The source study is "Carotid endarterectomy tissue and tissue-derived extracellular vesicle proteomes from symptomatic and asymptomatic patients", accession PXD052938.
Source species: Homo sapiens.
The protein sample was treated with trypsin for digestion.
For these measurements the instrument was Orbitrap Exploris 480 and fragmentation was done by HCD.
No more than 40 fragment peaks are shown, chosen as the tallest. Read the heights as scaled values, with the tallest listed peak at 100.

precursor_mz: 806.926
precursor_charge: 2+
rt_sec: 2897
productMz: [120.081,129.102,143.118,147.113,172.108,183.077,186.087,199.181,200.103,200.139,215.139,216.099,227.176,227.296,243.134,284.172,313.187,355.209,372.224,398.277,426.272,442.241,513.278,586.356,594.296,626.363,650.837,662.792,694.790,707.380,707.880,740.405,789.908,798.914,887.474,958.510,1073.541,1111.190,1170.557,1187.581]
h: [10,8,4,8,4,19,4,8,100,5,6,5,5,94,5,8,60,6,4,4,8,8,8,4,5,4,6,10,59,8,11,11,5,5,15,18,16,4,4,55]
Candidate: AQIINDAFNLASAHK
How sure: 0.99
Mods: none; Molecular formula: C71H113N21O22; Calculated monoisotopic mass: 1611.8369 Da; Cleavages seen: 13 of 14; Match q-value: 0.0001; Stretches of unproven order: A1-Q2
Peak identities:
  120.081 F immonium
  129.102 y1-H2O
  147.113 y1
  172.108 a2
  183.077 b2-NH3
  199.181 int(II-CO)
  200.103 b2
  227.176 int(II)
  284.172 y2
  313.187 b3
  355.209 y3
  398.277 a4
  426.272 b4
  442.241 y4
  513.278 y5
  594.296 y11^2+
  626.363 y6
  650.837 y12^2+
  707.380 y13^2+
  707.880 y13^2+ isotope
  740.405 y7
  887.474 y8
  958.510 y9
  1073.541 y10
  1170.557 y11-NH3
  1187.581 y11